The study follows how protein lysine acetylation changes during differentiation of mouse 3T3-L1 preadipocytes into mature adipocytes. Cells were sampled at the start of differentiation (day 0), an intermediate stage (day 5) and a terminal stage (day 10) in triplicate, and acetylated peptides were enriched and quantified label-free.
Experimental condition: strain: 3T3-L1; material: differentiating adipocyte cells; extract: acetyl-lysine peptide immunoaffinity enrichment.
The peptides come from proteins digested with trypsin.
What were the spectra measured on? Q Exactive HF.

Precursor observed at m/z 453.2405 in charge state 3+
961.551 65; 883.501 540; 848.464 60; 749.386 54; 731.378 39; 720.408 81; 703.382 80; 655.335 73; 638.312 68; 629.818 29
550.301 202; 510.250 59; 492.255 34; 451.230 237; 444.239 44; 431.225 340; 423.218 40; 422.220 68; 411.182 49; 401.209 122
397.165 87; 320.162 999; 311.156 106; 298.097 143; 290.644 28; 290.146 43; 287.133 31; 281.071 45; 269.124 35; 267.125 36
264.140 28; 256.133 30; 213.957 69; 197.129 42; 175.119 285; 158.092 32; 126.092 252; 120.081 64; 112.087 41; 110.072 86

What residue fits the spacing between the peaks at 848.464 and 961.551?
The spacing of 113.087 matches leucine or isoleucine (L/I), whose residue mass is 113.084.

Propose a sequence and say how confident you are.
VC(+57.02)HLQK(+42.01)VFER (confidence 99%)

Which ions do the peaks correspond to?
110.072 → immonium H
112.087 → immonium R-NH3
120.081 → immonium F
126.092 → immonium K(ac)-NH3
158.092 → y1-NH3
175.119 → y1
287.133 → y2-NH3
397.165 → b3
411.182 → internal C(+57.02)HL
451.230 → y3
510.250 → b4
550.301 → y4
629.818 → y9^2
638.312 → b5
703.382 → y5-NH3
720.408 → y5
848.464 → y6
961.551 → y7

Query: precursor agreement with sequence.
We calculate m/z 453.2397, so the error is +1.8 ppm.